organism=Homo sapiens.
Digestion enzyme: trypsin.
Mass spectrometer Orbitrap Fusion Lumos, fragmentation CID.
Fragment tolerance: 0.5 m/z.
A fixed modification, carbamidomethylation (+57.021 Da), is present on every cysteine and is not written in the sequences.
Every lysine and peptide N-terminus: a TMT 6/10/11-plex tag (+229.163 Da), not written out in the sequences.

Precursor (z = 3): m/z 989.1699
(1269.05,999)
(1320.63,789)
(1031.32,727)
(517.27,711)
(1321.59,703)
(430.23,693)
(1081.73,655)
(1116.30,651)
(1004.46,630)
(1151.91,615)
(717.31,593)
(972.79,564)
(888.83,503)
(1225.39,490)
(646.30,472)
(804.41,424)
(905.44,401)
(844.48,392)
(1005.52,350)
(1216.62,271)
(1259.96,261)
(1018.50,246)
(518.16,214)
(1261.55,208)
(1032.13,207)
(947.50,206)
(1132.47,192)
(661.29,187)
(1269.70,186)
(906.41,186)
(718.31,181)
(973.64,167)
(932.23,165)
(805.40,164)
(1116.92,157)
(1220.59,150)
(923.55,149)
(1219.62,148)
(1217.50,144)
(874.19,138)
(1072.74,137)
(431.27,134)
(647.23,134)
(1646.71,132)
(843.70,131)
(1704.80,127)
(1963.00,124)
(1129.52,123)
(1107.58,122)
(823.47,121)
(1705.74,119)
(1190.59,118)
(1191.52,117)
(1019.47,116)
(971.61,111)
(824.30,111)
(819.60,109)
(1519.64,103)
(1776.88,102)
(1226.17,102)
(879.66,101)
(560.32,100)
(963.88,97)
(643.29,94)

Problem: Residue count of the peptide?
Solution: A total of 29 residues.

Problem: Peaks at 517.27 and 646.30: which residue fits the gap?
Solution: Spacing 129.03 -> glutamate (E), residue mass 129.04.

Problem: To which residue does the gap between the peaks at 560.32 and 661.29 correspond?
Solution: The gap comes to 100.97. The residue that fits is threonine (T), residue mass 101.05.

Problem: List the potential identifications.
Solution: GTTATSAQANSTPTSVASVVTSAESPASR, probability 0.99

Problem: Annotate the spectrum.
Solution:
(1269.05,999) b(25)^2
(1320.63,789) b(12)
(1031.32,727) b(20)^2
(517.27,711) y(5)
(1321.59,703) b(12) iso1
(430.23,693) y(4)
(1081.73,655) b(21)^2
(1116.30,651) b(22)-H2O^2
(1004.46,630) y(10)
(1151.91,615) ?
(717.31,593) y(7)
(972.79,564) b(19)-H2O^2
(888.83,503) b(17)^2
(1225.39,490) b(24)^2
(646.30,472) y(6)
(804.41,424) y(8)
(905.44,401) y(9)
(844.48,392) ?
(1005.52,350) y(10) iso1
(1216.62,271) ?
(1259.96,261) ?
(1018.50,246) b(9)
(518.16,214) y(5) iso1
(1261.55,208) y(13)
(1032.13,207) ?
(947.50,206) b(8)
(1132.47,192) b(10)
(661.29,187) b(5)
(1269.70,186) ?
(906.41,186) y(9) iso1
(718.31,181) y(7) iso1
(973.64,167) ?
(932.23,165) b(18)^2
(805.40,164) y(8) iso1
(1116.92,157) ?
(1220.59,150) ?
(923.55,149) ?
(1219.62,148) b(11)
(1217.50,144) ?
(874.19,138) y(18)^2
(1072.74,137) b(21)-H2O^2
(431.27,134) y(4) iso1
(647.23,134) y(6) iso1
(1646.71,132) ?
(843.70,131) ?
(1704.80,127) b(16)
(1963.00,124) ?
(1129.52,123) ?
(1107.58,122) ?
(823.47,121) y(17)^2
(1705.74,119) b(16) iso1
(1190.59,118) y(12)
(1191.52,117) ?
(1019.47,116) b(9) iso1
(971.61,111) ?
(824.30,111) ?
(819.60,109) ?
(1519.64,103) ?
(1776.88,102) ?
(1226.17,102) ?
(879.66,101) b(17)-H2O^2
(560.32,100) b(4)
(963.88,97) ?
(643.29,94) b(5)-H2O

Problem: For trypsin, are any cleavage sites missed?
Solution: Missed cleavages: none.

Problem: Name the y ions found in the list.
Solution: y4, y5, y6, y7, y8, y9, y10, y12, y13, y17 and y18.

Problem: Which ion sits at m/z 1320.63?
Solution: The peak at m/z 1320.63 is the ion b(12), which here means the first 12 residues (GTTATSAQANST), charge 1+.

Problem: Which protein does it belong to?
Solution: Transcriptional repressor p66-alpha (GATAD2A, Q86YP4), residues 316 to 344.